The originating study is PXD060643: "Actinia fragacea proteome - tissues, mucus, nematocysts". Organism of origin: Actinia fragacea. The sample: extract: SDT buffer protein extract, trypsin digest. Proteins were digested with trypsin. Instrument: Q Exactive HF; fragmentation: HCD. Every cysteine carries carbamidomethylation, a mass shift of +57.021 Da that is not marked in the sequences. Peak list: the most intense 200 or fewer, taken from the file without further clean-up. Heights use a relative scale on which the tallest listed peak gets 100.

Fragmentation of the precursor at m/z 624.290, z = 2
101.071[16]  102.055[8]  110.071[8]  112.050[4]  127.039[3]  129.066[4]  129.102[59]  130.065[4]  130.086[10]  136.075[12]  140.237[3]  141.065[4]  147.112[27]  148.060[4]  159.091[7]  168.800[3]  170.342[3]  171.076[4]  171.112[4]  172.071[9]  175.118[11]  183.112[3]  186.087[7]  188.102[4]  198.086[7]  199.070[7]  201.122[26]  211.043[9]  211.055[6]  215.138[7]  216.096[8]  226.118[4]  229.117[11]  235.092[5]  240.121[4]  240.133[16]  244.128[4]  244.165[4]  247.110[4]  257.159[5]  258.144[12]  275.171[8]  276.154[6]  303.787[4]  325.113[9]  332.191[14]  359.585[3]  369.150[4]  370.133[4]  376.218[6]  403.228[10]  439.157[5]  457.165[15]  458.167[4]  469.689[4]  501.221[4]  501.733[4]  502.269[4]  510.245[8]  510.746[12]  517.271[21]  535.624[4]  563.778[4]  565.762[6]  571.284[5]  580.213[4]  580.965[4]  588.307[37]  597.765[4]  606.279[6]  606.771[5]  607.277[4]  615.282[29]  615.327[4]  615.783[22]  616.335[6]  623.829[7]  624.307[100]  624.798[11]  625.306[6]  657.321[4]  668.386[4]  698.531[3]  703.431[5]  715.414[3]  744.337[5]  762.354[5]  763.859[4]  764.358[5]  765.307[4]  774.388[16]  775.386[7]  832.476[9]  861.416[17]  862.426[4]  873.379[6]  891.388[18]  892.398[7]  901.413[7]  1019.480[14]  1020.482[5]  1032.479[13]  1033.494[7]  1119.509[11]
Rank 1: QSGNSWANAGQK
Confidence: secure
Modified residues: none
Calculated mass: 1246.5691 Da
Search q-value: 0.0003
Observed mass: 1246.565 Da
Cleavage: one end was not made by the enzyme
Order not fixed by the main ion series: G3-N4
Ions assigned: 101.071 (a1), 129.102 (y1-H2O), 130.086 (y1-NH3), 147.112 (y1), 159.091 (imm(W)), 188.102 (a2), 198.086 (b2-H2O), 199.070 (b2-NH3), 216.096 (b2), 257.159 (y2-H2O), 258.144 (y2-NH3), 275.171 (y2), 332.191 (y3), 369.150 (b4-H2O), 370.133 (b4-NH3), 403.228 (y4), 457.165 (b5-NH3), 458.167 (b5-NH3 isotope), 517.271 (y5), 571.284 (y6-NH3), 588.307 (y6), 615.282 (precursor-H2O 2+), 615.783 (precursor-H2O 2+ isotope), 774.388 (y7), 775.386 (y7 isotope), 861.416 (y8), 862.426 (y8 isotope), 1032.479 (y10), 1119.509 (y11)